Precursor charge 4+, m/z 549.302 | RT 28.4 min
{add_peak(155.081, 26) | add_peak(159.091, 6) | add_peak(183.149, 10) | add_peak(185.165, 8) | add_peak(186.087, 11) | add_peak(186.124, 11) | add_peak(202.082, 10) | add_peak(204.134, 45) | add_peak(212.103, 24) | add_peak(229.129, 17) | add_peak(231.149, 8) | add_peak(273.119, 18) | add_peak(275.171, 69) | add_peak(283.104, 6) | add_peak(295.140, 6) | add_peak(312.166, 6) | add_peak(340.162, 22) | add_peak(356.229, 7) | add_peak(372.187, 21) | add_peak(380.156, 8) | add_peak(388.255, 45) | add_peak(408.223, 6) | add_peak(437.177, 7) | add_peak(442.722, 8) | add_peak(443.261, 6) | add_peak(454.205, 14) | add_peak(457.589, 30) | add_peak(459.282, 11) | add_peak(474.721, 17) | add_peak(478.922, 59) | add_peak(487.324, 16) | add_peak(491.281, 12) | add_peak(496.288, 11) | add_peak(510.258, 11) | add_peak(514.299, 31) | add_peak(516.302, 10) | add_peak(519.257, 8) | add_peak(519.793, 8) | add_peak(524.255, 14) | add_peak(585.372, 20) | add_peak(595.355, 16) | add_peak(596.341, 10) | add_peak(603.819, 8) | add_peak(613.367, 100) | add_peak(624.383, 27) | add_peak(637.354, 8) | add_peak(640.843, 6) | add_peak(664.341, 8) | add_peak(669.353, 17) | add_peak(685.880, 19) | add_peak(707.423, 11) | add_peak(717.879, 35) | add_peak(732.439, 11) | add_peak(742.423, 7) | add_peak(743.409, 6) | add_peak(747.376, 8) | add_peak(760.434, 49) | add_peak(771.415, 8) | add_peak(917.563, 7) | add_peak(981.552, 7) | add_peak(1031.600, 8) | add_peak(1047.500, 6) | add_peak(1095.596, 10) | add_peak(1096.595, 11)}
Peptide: KLNSAVFPGGQGGPLM[+15.9949]HVIAGK
Confidence: secure
Mods: oxidation on M16
Molecular formula: C98H160N28O27S
Calculated monoisotopic mass: 2193.1728 Da
Explained intensity: 81%
From protein: Serine hydroxymethyltransferase (glyA, B6EHX0)
Location: 250-271
Taxon: Aliivibrio salmonicida
Precursor neutral mass: 2193.179 Da
Order not fixed by the main ion series: K1-N3, G10-Q11, P14-L15, G21-K22
Annotated peaks: b6+ at 613.367, y3+ at 275.171, y15+++ at 478.922, b7+ at 760.434, y4+ at 388.255, y2+ at 204.134, y15++ at 717.879, b5+ at 514.299, y6+ at 624.383, int PG at 155.081, int PGG at 212.103, int PGGQ at 340.162, int NSAV at 372.187, a6+ at 585.372, y15-CH4SO++ at 685.880, int NSA at 273.119, y14++ at 669.353, b6-H2O+ at 595.355, y5+ at 487.324, int PGGQGG at 454.205, y9++ at 491.281, a7+ at 732.439, b5-H2O+ at 496.288, y2-H2O+ at 186.124, y7-CH4SO+ at 707.423, y9-CH4SO++ at 459.282, int GQ at 186.087, y11+ 13C at 1096.595, y11+ at 1095.596, int NS at 202.082, b6-NH3+ at 596.341, y14-CH4SO++ at 637.354, y11-CH4SO+ at 1031.600, y12-NH3++ at 603.819, y10++ at 519.793, y7+ at 771.415, b7-H2O+ at 742.423, y9+ at 981.552, y9-CH4SO+ at 917.563, b3+ at 356.229, b7-NH3+ at 743.409, b4+ at 443.261, y13++ at 640.843

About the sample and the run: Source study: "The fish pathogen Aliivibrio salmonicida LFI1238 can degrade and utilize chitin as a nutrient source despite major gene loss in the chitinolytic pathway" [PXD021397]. Source species: Aliivibrio salmonicida LFI1238. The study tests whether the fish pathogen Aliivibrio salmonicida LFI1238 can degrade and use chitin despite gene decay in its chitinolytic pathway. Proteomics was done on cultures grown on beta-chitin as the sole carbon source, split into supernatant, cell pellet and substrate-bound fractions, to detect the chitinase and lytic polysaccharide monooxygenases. Experimental condition: strain: LFI1238; medium: minimal medium with 1% beta-chitin as sole carbon source; time: mid-exponential phase. Proteins were subjected to digestion with trypsin. Acquired on Q Exactive with HCD.